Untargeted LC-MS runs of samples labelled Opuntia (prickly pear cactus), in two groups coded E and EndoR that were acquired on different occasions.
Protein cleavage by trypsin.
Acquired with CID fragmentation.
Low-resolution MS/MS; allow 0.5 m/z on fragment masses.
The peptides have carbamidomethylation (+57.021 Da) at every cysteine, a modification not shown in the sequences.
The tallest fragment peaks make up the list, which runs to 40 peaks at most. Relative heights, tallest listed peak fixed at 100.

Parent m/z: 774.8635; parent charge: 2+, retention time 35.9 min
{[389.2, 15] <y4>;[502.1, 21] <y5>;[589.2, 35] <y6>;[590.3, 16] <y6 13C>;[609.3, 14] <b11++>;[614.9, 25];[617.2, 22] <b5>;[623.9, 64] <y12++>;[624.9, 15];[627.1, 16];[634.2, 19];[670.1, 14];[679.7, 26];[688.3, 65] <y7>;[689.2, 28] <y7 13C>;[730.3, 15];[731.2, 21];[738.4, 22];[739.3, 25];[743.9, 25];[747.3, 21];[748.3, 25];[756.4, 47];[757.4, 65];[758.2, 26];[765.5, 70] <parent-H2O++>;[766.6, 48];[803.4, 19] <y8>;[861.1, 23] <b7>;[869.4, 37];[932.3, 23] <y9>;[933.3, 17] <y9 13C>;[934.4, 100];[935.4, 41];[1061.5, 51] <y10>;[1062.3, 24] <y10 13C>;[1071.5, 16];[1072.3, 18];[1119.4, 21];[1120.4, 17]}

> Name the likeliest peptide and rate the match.
(ac)-MEGKEEDVSLGANK (very strong, 99%)